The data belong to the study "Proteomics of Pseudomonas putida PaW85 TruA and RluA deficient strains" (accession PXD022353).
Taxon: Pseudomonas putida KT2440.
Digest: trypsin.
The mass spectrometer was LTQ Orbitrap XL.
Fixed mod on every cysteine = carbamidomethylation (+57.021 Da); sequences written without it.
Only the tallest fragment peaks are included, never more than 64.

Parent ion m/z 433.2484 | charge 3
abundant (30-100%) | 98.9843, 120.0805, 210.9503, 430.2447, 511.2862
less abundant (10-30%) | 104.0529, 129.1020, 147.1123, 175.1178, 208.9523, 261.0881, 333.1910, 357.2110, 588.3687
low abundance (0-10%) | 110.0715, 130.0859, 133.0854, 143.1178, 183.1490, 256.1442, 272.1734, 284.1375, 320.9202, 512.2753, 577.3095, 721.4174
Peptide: KLDPGPLFPWK
Probability: 99%
Not ruled out: n/a
Mods: none | Formula: C65H96N14O14 | Monoisotopic mass: 1296.7230 Da | Mass error: +0.3 ppm | Share of listed intensity explained: 55% | Bonds covered: 6 of 10 | Taxon: Pseudomonas putida | Neutral mass: 1296.723 Da | Residues whose order the peaks leave open: K1-D3, P4-G5, P6-L7
Peak annotations: 120.0805 (imm(F)) | 129.1020 (y1-H2O+) | 130.0859 (y1-NH3+) | 147.1123 (y1+) | 256.1442 (b5++) | 284.1375 (PW internal) | 333.1910 (y2+) | 357.2110 (b3+) | 430.2447 (y3+) | 511.2862 (b5+) | 577.3095 (y4+) | 721.4174 (b7+)